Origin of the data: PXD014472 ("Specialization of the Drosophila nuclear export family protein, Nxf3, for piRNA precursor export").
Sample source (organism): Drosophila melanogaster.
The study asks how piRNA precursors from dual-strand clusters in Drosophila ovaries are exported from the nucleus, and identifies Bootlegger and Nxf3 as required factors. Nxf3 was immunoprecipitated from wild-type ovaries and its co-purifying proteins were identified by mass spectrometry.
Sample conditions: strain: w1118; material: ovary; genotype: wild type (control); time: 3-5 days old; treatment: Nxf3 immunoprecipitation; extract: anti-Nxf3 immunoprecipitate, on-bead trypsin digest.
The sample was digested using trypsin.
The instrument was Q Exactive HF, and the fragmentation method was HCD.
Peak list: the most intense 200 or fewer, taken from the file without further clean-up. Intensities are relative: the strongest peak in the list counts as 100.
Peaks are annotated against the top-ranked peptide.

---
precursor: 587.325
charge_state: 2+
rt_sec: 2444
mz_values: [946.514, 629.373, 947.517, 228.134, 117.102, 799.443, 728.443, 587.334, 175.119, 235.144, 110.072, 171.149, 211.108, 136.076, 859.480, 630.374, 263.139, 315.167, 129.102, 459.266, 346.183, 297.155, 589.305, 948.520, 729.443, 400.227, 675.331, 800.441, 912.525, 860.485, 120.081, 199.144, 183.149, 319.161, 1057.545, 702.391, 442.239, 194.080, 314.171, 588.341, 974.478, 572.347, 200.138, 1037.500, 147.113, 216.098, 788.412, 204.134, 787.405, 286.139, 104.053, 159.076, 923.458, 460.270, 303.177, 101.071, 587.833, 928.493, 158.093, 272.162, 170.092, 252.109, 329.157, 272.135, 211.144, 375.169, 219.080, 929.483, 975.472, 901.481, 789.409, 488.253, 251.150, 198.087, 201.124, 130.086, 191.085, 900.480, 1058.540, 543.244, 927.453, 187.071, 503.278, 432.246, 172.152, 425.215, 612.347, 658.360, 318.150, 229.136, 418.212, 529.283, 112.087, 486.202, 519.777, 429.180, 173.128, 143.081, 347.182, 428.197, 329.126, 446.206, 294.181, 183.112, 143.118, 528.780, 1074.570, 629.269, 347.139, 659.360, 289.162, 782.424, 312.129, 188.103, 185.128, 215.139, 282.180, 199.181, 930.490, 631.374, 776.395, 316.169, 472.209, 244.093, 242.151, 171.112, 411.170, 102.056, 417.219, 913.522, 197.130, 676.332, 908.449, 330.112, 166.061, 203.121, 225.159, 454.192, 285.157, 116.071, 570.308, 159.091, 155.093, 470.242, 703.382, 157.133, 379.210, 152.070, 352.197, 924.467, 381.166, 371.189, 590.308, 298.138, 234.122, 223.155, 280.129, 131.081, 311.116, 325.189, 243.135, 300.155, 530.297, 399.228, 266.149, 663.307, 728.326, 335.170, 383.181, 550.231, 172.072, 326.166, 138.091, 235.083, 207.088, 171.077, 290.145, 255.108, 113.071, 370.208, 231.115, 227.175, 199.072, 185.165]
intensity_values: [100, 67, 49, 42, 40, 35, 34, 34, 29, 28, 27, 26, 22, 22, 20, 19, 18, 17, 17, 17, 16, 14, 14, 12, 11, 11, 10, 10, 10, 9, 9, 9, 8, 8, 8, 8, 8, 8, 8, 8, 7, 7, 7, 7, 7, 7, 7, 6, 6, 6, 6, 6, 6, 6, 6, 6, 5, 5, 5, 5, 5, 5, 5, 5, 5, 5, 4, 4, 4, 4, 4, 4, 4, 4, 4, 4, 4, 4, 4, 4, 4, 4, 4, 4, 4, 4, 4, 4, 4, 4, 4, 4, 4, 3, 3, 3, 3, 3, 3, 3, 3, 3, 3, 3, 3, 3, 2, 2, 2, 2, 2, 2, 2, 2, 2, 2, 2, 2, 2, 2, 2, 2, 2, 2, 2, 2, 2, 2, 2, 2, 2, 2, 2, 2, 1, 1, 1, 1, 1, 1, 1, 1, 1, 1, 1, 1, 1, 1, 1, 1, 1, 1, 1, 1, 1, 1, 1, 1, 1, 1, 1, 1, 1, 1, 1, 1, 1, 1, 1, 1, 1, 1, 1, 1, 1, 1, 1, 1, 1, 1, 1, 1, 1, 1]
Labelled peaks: imm Q = 101.071 | imm M = 104.053 | imm R-NH3 = 112.087 | int. GI-CO = 143.118 | y1-NH3 = 158.093 | int. GI = 171.112 | int. GN = 172.072 | y1 = 175.119 | int. QS-CO = 188.103 | int. SM-CO = 191.085 | int. QS-H2O = 198.087 | int. II-CO = 199.181 | a2 = 200.138 | int. MV-CO = 203.121 | b2-NH3 = 211.108 | int. QS = 216.098 | int. SM = 219.080 | int. II = 227.175 | b2 = 228.134 | b2 isotope = 229.136 | int. MV = 231.115 | y2-NH3 = 272.135 | int. IGN = 285.157 | y2 = 289.162 | b3-H2O = 297.155 | b3-NH3 = 298.138 | b3 = 315.167 | b3 isotope = 316.169 | int. SMV = 318.150 | int. QSM-H2O = 329.126 | y3-NH3 = 329.157 | y3 = 346.183 | int. QSM = 347.139 | int. SMVG = 375.169 | a4 = 418.212 | b4-H2O = 428.197 | b4-NH3 = 429.180 | y4-NH3 = 442.239 | b4 = 446.206 | y4 = 459.266 | y4 isotope = 460.270 | y10-H2O^2 = 528.780 | y10-NH3^2 = 529.283 | y5 = 572.347 | y6-NH3 = 612.347 | y6 = 629.373 | y6 isotope = 630.374 | y6 2nd isotope = 631.374 | y7 = 728.443 | y7 isotope = 729.443 | y8 = 859.480 | y8 isotope = 860.485 | y9-H2O = 928.493 | y9-NH3 = 929.483 | y9-NH3 isotope = 930.490 | y9 = 946.514 | y9 isotope = 947.517 | y9 2nd isotope = 948.520 | y10-NH3 = 1057.545 | y10-NH3 isotope = 1058.540 | y10 = 1074.570
Interpretation: VQSMVGIIGNR, 99%
Matched intensity: 51%
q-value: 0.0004
Neutral mass: 1172.635 Da
Likely co-fragmented peptide: YVLPLGTQQR (2+), giving b2 = 263.139 | y2 = 303.177 | y5 = 589.305 | y6 = 702.391 | y7 = 799.443 | y8 = 912.525